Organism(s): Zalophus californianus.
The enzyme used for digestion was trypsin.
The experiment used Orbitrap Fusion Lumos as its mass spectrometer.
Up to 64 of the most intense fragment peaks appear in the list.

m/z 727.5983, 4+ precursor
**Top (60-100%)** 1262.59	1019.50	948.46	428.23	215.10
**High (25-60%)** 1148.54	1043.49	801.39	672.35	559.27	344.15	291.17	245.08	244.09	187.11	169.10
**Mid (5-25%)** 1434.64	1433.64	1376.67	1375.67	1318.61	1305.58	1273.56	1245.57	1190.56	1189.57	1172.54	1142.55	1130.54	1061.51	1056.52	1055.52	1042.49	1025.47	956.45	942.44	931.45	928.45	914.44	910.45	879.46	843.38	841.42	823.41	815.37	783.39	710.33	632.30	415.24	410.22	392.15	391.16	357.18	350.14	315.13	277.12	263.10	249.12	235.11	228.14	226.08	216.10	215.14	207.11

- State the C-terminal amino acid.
  K (lysine).

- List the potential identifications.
  VDEFVTHNLSFDQINEAFELMHSGK [very strong, 99%]

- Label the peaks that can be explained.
  187.11 a2+ | 207.11 int. SF-CO | 215.10 b2+ | 228.14 int. NL | 235.11 int. SF | 244.09 int. DQ | 245.08 int. DE | 249.12 int. EF-CO | 263.10 int. FD | 277.12 int. EF | 291.17 y3+ | 315.13 int. NEA | 344.15 b3+ | 350.14 int. SFD | 357.18 int. DQI | 391.16 int. FDQ | 392.15 int. DEF | 410.22 y4-H2O+ | 428.23 y4+ | 559.27 y5+ | 672.35 y6+ | 783.39 y7-H2O+ | 801.39 y7+ | 914.44 a8+ | 942.44 b8+ | 948.46 y8+ | 1019.50 y9+ | 1055.52 b9+ | 1056.52 b9+ iso1 | 1130.54 y10-H2O+ | 1142.55 b10+ | 1148.54 y10+ | 1245.57 y11-NH3+ | 1262.59 y11+ | 1375.67 y12+ | 1376.67 y12+ iso1

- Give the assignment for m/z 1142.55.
  The ion at m/z 1142.55 is b10+, corresponding to the first 10 residues (VDEFVTHNLS), charge 1+.

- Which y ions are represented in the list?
  y3, y4, y5, y6, y7, y8, y9, y10, y11 and y12.

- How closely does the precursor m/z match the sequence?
  By calculation the m/z is 727.5959, which means an error of +3.3 ppm.

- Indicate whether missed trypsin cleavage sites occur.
  None were missed.